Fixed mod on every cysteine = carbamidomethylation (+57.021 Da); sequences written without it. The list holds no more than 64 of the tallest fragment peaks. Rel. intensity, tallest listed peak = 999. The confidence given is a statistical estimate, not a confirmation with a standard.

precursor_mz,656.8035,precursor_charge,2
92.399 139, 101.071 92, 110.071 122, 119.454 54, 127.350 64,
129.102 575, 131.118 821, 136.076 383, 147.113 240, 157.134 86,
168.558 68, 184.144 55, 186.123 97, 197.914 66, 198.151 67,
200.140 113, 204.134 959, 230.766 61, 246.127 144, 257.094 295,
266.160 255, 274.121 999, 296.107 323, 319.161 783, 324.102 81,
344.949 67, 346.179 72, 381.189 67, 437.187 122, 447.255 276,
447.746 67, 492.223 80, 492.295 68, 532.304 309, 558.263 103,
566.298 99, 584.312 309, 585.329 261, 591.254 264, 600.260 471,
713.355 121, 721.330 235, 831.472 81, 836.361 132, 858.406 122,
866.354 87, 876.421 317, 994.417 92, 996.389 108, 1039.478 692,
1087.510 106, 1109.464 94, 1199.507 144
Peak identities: imm H (110.071), y1-H2O (129.102), imm Y (136.076), y1 (147.113), y2-H2O (186.123), y2 (204.134), a2 (246.127), internal HK (266.160), b2 (274.121), internal CY-CO (296.107), y3 (319.161), internal CY (324.102), internal HKD (381.189), b3 (437.187), y4 (447.255), internal YEHK (558.263), y5-H2O (566.298), y5 (584.312), y9-H2O 2+ (591.254), b4 (600.260), y6 (713.355), y7-H2O (858.406), b6 (866.354), y7 (876.421), y8 (1039.478), b8 (1109.464), y9 (1199.507)
Ranking:
1. ICYYEHKDGK	almost certain, 99%
PTMs: only the fixed ones
Formula: C58H85N15O18S
Calculated monoisotopic mass: 1311.5918 Da
Explained intensity: 69%
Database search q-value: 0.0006
Stretches of unproven order: none

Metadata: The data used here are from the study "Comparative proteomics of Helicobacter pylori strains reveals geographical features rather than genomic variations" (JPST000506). Recorded for this sample: organism: Helicobacter pylori. Protease used: trypsin.